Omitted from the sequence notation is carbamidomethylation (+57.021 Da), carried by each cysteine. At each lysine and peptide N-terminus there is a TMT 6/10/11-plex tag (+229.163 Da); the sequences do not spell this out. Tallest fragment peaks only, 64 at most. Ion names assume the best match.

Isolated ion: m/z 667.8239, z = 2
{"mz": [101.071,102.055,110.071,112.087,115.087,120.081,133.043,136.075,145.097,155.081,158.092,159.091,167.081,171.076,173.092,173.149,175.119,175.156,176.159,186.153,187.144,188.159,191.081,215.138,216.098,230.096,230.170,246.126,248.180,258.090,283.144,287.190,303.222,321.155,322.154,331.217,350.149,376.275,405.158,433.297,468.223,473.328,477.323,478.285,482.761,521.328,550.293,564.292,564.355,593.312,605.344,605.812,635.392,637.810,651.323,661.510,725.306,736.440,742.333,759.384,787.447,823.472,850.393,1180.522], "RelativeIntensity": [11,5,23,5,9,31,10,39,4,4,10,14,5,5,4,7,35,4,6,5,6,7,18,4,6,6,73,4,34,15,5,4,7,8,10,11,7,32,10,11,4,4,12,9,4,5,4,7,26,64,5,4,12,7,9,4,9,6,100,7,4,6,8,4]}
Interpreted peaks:
* 175.12 = y(1)
* 742.33 = y(5)
* 331.22 = b(1)
* 478.29 = b(2)
* 593.31 = b(3)
* 850.39 = b(5)
* 158.09 = y(1)-NH3
* 321.16 = y(2)-NH3
* 468.22 = y(3)-NH3
* 725.31 = y(5)-NH3
* 303.22 = a(1)
* 405.16 = internal PCF
* 112.09 = imm R-NH3
* 120.08 = imm F
* 133.04 = imm C(cam)
* 136.08 = imm Y
* 230.17 = cleaved tag
Top candidate: TFDPCFYR
Conf.: secure
Lower-ranked matches: none
Formula: C59[13C]4H88N13[15N]O16S
Error: +0.3 ppm
Organism: Mus musculus

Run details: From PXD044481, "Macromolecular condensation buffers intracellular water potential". This sample is of Mus musculus origin. Conditions of this sample: material: primary lung fibroblasts; tmt channels: control, hypoosmotic, hyperosmotic, low temperature, high temperature (duplicates) mixed in one run. Enzyme: trypsin. Instrument = Q Exactive; fragmentation = HCD.